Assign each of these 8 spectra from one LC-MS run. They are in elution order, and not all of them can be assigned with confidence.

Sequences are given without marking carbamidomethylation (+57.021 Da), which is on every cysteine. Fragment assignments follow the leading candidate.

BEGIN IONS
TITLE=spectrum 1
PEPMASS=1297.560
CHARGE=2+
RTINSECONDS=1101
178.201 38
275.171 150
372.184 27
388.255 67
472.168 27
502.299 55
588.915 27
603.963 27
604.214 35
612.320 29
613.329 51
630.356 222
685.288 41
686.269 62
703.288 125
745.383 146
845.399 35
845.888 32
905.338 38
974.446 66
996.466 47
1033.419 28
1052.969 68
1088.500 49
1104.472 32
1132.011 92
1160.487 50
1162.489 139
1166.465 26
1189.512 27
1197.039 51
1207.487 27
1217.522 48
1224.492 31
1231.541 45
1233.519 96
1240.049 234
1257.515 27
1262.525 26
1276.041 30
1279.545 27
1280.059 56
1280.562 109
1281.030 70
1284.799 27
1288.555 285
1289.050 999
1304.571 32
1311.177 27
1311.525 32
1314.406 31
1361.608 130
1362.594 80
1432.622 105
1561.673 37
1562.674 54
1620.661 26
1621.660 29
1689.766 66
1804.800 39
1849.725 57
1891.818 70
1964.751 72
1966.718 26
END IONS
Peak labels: 275.17 = y3+, 388.26 = y4+, 502.30 = y5+, 630.36 = y6+, 745.38 = y7+, 974.45 = y9+, 1217.52 = y11+, 1304.57 = y12+, 1361.61 = y13+, 1432.62 = y14+, 1561.67 = y15+, 1689.77 = y16+, 845.40 = y16++, 1804.80 = y17+, 1891.82 = y18+, 1052.97 = y20++, 1088.50 = y21++, 1132.01 = y22++, 1240.05 = y24++, 604.21 = b6+, 703.29 = b7+, 905.34 = b9+, 1162.49 = b11+, 1233.52 = b12+, 1620.66 = b16+, 1849.73 = b18+, 1964.75 = b19+, 1160.49 = b22++, 1224.49 = b24++, 613.33 = y6-NH3+, 1231.54 = y24-NH3++, 472.17 = b5-H2O+, 685.29 = b7-H2O+, 686.27 = b7-NH3+, 1288.56 = precursor-H2O++, 1289.05 = precursor-NH3++, 1562.67 = y15+ 13C, 1621.66 = b16+ 13C
Best candidate: DSESANVSDKEAGSNENDDQNLGAK [99%]
Precursor neutral mass: 2593.105 Da
Order not shown by the fragments: S2-E3, N15-E16, N17-D18, G23-A24

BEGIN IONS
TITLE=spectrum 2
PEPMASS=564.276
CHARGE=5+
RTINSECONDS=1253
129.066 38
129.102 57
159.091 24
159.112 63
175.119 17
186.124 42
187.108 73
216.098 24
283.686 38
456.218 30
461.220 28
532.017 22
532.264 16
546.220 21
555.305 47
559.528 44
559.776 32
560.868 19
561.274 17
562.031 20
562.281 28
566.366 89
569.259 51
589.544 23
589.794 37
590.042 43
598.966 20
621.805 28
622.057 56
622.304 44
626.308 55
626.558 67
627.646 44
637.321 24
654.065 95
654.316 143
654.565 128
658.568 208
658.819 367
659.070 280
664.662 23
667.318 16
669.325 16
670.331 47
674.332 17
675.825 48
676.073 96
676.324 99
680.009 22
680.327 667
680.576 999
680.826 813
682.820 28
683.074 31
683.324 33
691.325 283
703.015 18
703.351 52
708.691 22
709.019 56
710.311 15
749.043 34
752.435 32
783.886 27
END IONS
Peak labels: 175.12 = y1+, 569.26 = y4+, 456.22 = y7++, 691.33 = y11++, 461.22 = y11+++, 783.89 = y13++, 627.65 = y17+++, 670.33 = y18+++, 703.35 = y19+++, 749.04 = y20+++, 187.11 = b2+, 710.31 = b6+, 626.31 = b12++, 159.11 = a2+, 560.87 = precursor-NH3^5
Best candidate: VSEEQHVQSGGLGKPFPEGERPCHR [90%]
Precursor neutral mass: 2816.344 Da
Order not shown by the fragments: V1-S2, E3-Q5, S9-L12, G13-K14, P15-E18, G19-R21, P22-H24

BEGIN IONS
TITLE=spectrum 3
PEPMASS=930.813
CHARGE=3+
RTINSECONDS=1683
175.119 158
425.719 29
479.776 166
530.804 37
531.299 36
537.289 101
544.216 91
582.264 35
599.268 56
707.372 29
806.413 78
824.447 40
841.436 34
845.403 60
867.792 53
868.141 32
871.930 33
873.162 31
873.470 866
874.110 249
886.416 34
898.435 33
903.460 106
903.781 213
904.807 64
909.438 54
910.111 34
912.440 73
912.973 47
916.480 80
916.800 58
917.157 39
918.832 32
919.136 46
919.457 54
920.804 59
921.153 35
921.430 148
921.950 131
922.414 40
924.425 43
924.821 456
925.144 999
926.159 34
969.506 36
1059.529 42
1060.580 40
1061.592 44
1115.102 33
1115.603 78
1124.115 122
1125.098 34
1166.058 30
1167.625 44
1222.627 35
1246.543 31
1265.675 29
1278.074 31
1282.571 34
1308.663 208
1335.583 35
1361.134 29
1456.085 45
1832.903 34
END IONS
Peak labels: 175.12 = y1+, 479.78 = y8++, 537.29 = y9++, 806.41 = y14++, 912.97 = y16++, 969.51 = y17++, 1124.12 = y20++, 1167.63 = y21++, 824.45 = y22+++, 873.47 = y23+++, 544.22 = b5+, 1832.90 = b17+, 1059.53 = b19++, 1308.66 = b24++, 1115.10 = y20-H2O++, 1115.60 = y20-NH3++, 924.82 = precursor-H2O+++, 925.14 = precursor-NH3+++
Best candidate: GDFHSPIVLGRPPNTEDRESPSVKR [90%]
Precursor neutral mass: 2789.417 Da
Order not shown by the fragments: G1-D2, P6-V8, G10-R11, P12-E16, R18-E19, S20-K24

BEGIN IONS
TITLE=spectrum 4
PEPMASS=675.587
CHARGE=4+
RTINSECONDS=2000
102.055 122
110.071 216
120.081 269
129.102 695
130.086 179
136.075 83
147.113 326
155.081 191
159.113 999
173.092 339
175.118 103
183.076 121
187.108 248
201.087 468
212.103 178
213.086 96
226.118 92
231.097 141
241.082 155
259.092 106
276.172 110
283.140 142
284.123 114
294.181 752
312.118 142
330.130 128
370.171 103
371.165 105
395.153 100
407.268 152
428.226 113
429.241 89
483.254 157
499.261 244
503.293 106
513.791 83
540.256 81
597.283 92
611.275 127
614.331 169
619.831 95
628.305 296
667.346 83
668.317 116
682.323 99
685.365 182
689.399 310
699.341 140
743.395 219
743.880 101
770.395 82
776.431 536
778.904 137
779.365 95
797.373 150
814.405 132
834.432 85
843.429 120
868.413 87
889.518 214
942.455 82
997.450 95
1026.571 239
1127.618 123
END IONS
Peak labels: 147.11 = y1+, 294.18 = y2+, 407.27 = y3+, 689.40 = y6+, 776.43 = y7+, 889.52 = y8+, 1026.57 = y9+, 513.79 = y9++, 1127.62 = y10+, 743.40 = y13++, 778.90 = y14++, 843.43 = y15++, 187.11 = b2+, 429.24 = b4+, 614.33 = b6+, 685.37 = b7+, 814.41 = b8+, 129.10 = y1-H2O+, 130.09 = y1-NH3+, 276.17 = y2-H2O+, 619.83 = y11-NH3++, 770.40 = y14-NH3++, 834.43 = y15-H2O++, 667.35 = b7-H2O+, 797.37 = b8-NH3+, 868.41 = b9-NH3+, 997.45 = b10-NH3+, 159.11 = a2+, 155.08 = int. AT-H2O, 173.09 = int. AT, 183.08 = int. AE-H2O, 201.09 = int. AE, 212.10 = int. PN, 213.09 = int. TE-H2O, 231.10 = int. TE, 241.08 = int. EE-H2O, 259.09 = int. EE, 283.14 = int. PNA, 312.12 = int. EAE-H2O, 330.13 = int. EAE, 370.17 = int. SPNA, 371.17 = int. NGQA, 428.23 = int. KNGQ, 102.06 = E immonium, 110.07 = H immonium, 120.08 = F immonium
Best candidate: SVKNGQAEAEEATEQTHISPNAIFK [99%]
Precursor neutral mass: 2698.319 Da
Order not shown by the fragments: S1-V2, K3-N4, G5-Q6, A9-E10, T13-Q15, P20-A22

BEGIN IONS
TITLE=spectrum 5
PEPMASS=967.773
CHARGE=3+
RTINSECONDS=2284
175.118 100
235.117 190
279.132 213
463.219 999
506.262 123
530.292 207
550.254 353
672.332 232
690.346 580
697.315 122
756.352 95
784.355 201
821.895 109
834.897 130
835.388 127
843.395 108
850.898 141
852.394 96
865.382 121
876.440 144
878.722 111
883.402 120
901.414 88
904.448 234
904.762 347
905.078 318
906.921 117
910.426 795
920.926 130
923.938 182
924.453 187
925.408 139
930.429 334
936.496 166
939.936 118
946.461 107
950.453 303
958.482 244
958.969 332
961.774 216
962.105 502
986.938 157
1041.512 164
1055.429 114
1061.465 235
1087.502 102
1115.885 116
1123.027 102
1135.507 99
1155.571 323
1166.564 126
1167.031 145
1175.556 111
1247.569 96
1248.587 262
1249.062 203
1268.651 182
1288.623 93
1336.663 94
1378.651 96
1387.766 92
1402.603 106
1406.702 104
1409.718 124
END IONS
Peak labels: 756.35 = y6+, 843.40 = y7+, 930.43 = y8+, 1061.47 = y9+, 923.94 = y16++, 1123.03 = y19++, 910.43 = y23+++, 1055.43 = b9+, 920.93 = b16++, 961.77 = precursor-H2O+++, 962.11 = precursor-NH3+++
Best candidate: GDPHYSFNHPFSINNLMSSSEQQHK [90%]
Precursor neutral mass: 2900.297 Da
Order not shown by the fragments: G1-D2, P3-S6, F7-H9, P10-L16, S20-K25

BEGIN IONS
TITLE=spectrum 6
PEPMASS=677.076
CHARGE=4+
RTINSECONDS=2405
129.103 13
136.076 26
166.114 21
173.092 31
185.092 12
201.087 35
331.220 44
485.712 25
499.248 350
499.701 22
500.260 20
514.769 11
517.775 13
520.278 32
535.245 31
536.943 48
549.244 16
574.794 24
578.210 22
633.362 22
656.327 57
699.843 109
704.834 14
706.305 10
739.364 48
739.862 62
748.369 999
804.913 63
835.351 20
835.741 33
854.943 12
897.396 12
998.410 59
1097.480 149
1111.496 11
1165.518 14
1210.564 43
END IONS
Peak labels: 748.37 = y13++, 499.25 = y13+++, 804.91 = y14++, 536.94 = y14+++, 835.74 = y21+++, 201.09 = b2+, 578.21 = b5+, 706.31 = b6+, 835.35 = b7+, 998.41 = b8+, 1097.48 = b9+, 549.24 = b9++, 1210.56 = b10+, 739.36 = y13-H2O++, 739.86 = y13-NH3++, 173.09 = a2+, 185.09 = int. PS, 520.28 = int. KEYV, 136.08 = Y immonium
Best candidate: AEDDFKEYVLRPSYNGSFVTPDR [75%]; alternatively AEDDFKEYVLPRSYNGSFVTPDR [10%]
These differ by one swap of neighbours.
Precursor neutral mass: 2704.275 Da

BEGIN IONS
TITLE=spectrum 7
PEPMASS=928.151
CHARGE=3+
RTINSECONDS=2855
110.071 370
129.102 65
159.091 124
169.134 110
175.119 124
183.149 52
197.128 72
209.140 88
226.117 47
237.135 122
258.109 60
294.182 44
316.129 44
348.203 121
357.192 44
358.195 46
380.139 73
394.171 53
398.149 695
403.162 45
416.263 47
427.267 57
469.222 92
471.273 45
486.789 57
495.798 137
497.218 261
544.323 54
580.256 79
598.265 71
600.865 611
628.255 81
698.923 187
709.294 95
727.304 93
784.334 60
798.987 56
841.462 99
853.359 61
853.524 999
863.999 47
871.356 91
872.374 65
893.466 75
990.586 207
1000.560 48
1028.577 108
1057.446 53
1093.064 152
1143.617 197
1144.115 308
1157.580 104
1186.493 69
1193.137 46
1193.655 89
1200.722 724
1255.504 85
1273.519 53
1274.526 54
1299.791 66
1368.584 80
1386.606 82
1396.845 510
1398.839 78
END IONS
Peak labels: 175.12 = y1+, 416.26 = y4+, 853.52 = y8+, 427.27 = y8++, 990.59 = y9+, 495.80 = y9++, 1200.72 = y11+, 600.87 = y11++, 1299.79 = y12+, 1396.85 = y13+, 698.92 = y13++, 798.99 = y15++, 1028.58 = y19++, 1143.62 = y21++, 1193.14 = y22++, 398.15 = b3+, 497.22 = b4+, 598.27 = b5+, 727.30 = b6+, 784.33 = b7+, 871.36 = b8+, 1057.45 = b9+, 1186.49 = b10+, 1273.52 = b11+, 1386.61 = b12+, 380.14 = b3-H2O+, 580.26 = b5-H2O+, 709.29 = b6-H2O+, 853.36 = b8-H2O+, 1255.50 = b11-H2O+, 628.26 = b11-H2O++, 1368.58 = b12-H2O+, 469.22 = a4+, 169.13 = int. PV-CO, 197.13 = int. PV, 209.14 = int. HV-CO, 226.12 = int. PQ, 237.14 = int. HV, 294.18 = int. PVP, 316.13 = int. WE, 348.20 = int. PLH, 403.16 = int. SWE, 544.32 = int. PVPLH, 110.07 = H immonium, 159.09 = W immonium, 1144.12 = y21++ 13C, 1274.53 = b11+ 13C
Best candidate: MEHVTEGSWESLPVPLHPQVLGALR [99%]
Precursor neutral mass: 2781.431 Da
Order not shown by the fragments: M1-H3, P15-L16, P18-L21, G22-L24

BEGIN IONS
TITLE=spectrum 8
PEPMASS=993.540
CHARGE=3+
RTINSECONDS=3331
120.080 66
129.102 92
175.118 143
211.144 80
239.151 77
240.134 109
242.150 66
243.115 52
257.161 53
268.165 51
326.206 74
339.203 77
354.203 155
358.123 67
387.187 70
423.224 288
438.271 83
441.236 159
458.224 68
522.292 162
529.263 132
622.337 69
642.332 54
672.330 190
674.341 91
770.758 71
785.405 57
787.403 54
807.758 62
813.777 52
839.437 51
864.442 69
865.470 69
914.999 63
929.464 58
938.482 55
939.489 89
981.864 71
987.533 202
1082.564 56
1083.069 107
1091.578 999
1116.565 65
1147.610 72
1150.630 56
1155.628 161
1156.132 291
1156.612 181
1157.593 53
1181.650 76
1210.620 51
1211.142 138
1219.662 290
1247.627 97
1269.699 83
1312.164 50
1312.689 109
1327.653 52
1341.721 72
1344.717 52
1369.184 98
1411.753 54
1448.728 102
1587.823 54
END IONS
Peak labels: 175.12 = y1+, 622.34 = y10++, 1091.58 = y18++, 1155.63 = y19++, 1219.66 = y20++, 1312.69 = y22++, 242.15 = b2+, 642.33 = y5-NH3+, 1082.56 = y18-H2O++, 1083.07 = y18-NH3++, 1211.14 = y20-NH3++, 987.53 = precursor-H2O+++, 1156.13 = y19++ 13C
Best candidate: LQLSVQKPEQVIKEDVSELRNELQR [90%]
Precursor neutral mass: 2977.598 Da
Order not shown by the fragments: L1-Q2, S4-V5, P8-D15, V16-Q24

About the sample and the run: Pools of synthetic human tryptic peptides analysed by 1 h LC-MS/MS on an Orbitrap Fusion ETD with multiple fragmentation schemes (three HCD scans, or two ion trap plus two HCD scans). Conditions of this sample: run type: standard. Method used for fragmentation: HCD. The peptides are synthetic standards.